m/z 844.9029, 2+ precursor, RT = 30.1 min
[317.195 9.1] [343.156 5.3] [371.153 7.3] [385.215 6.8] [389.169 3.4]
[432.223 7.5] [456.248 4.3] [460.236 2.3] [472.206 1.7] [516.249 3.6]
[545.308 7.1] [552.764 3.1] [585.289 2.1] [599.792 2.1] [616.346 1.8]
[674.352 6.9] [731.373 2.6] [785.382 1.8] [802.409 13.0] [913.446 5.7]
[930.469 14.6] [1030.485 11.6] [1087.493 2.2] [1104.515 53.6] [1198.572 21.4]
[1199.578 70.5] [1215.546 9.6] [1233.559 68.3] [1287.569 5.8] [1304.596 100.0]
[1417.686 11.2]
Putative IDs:
1) AAEIAEC[Propionamide]QQEIDAAR [very likely]
Modified residues: propionamide on C7
Formula: C68H113N21O27S
Calculated mass: 1687.7835 Da
Matched intensity: 70%
Fragment annotation: 317.195 y3, 432.223 y4, 456.248 b5, 545.308 y5, 552.764 y9(2+), 585.289 b6, 674.352 y6, 785.382 y7-NH3, 802.409 y7, 913.446 y8-NH3, 930.469 y8, 1087.493 y9-NH3, 1104.515 y9, 1215.546 y10-H2O, 1233.559 y10, 1287.569 y11-NH3, 1304.596 y11, 1417.686 y12

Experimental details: Sample from Arabidopsis thaliana. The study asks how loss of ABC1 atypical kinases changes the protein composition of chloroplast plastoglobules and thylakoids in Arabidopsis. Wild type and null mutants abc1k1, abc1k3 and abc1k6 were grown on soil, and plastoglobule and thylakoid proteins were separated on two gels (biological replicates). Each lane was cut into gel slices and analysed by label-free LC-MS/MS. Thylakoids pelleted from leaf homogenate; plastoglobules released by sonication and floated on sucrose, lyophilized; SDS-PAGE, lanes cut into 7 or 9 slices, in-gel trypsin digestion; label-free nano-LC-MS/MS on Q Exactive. Protein cleavage by trypsin. Run on Q Exactive.